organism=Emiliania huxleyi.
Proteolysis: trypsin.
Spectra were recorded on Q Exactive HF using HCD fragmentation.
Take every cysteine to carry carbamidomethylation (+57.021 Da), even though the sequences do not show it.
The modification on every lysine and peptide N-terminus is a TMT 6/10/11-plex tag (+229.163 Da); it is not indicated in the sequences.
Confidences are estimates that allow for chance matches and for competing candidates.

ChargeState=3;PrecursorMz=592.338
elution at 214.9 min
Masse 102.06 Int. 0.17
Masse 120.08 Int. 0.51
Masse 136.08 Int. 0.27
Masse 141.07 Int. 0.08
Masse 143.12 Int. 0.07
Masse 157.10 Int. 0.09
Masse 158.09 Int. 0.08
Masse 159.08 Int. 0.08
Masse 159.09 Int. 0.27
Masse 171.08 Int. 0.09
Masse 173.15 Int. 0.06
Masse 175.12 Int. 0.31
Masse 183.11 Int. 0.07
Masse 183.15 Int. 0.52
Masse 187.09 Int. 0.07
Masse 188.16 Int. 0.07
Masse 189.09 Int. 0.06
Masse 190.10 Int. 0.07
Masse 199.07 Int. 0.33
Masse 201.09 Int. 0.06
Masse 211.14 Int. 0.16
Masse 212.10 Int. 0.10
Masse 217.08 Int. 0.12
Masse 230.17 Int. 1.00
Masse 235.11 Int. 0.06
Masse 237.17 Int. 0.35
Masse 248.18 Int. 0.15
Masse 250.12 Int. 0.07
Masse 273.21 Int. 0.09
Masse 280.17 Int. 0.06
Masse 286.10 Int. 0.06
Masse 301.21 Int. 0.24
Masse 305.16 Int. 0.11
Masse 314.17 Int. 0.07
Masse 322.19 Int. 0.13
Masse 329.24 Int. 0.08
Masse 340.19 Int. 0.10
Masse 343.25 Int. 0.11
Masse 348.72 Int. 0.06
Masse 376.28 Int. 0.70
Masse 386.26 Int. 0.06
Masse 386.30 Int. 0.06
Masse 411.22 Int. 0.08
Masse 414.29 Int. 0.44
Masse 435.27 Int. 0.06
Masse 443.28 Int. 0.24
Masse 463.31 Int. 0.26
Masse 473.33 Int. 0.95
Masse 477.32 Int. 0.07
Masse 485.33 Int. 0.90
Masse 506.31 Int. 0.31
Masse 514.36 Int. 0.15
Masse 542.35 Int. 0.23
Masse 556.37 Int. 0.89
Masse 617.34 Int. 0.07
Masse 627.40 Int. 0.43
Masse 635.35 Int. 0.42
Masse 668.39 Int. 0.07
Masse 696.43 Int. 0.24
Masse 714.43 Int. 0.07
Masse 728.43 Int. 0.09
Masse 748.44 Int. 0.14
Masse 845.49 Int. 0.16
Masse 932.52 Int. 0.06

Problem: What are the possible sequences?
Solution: ALAAASESPIEALFR (0.99)

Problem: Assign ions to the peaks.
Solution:
230.17  tag ion
485.33  b3
556.37  b4
183.15  internal PI-28
120.08  imm(F)
414.29  b2
627.40  b5
635.35  y5
199.07  internal SE-18
506.31  y4
175.12  y1
696.43  b6-18
301.21  b1
102.06  imm(E)
845.49  y7
211.14  internal PI
748.44  y6
322.19  y2
217.08  internal SE
305.16  y2-17
340.19  internal PIE
273.21  a1
159.08  internal AS
411.22  internal PIEA
158.09  y1-17
141.07  internal AS-18
617.34  y5-18
714.43  b6
314.17  internal IEA
386.30  a2
189.09  internal SE-28
435.27  y3
932.52  y8
201.09  internal EA

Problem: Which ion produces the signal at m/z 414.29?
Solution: Peak m/z 414.29 -> b2: the first 2 residues (AL), charge 1+.

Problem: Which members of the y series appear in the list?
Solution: y1, y2, y3, y4, y5, y6, y7 and y8.

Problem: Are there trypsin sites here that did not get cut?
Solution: None present.

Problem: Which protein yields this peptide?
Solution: cysteine--tRNA ligase (EHUX00137_LOCUS22997, A0A7S3WHP8), residues 381 to 395 (shared; other genes: 1).